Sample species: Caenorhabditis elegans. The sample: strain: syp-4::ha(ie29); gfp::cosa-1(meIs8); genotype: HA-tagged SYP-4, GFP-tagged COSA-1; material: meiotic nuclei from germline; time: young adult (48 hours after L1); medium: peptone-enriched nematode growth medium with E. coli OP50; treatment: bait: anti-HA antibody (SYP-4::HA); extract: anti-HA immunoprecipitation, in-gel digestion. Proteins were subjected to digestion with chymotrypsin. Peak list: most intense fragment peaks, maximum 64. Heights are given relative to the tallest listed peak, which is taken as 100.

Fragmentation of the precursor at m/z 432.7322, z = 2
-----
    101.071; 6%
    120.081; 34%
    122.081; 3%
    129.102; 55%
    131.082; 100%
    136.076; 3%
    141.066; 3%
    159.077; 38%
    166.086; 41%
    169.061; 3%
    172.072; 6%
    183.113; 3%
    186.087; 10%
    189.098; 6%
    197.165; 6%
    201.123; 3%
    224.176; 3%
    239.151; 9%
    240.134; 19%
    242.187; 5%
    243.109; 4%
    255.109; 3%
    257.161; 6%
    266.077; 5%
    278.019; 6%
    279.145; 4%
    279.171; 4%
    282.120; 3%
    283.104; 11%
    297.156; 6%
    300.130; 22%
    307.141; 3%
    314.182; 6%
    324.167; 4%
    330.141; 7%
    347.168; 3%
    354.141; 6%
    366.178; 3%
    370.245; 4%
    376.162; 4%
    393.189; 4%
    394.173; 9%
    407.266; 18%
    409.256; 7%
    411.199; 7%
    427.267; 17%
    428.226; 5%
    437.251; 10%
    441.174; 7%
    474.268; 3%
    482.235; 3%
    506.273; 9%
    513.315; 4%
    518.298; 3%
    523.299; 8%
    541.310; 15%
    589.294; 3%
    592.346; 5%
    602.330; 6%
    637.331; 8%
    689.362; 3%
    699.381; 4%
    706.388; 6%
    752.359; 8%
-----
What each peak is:
166.09 → y1
279.17 → y2
407.27 → y3
592.35 → y5
706.39 → y6
159.08 → b2
330.14 → b4
699.38 → b7
518.30 → y4-NH3
689.36 → y6-NH3
141.07 → b2-H2O
255.11 → b3-H2O
441.17 → b5-NH3
131.08 → a2
172.07 → int NG
186.09 → int AN
242.19 → int KL
243.11 → int ANG
257.16 → int QK
300.13 → int NGQ
314.18 → int GQK
370.25 → int QKL
427.27 → int GQKL
428.23 → int NGQK
101.07 → imm Q
120.08 → imm F
Top hit: SANGQKLF
How sure: 99%
Formula: C38H61N11O12; Mass error: -0.3 ppm; Share of listed intensity explained: 57%; Bond coverage: 6 of 7; Source protein: U3 small nucleolar RNA-associated protein 13 C-terminal domain-containing protein (CELE_Y53C12B.1, O18215); Position in protein: 26-33; Protein's organism: Caenorhabditis elegans; Neutral mass: 863.450 Da; Stretches of unproven order: S1-A2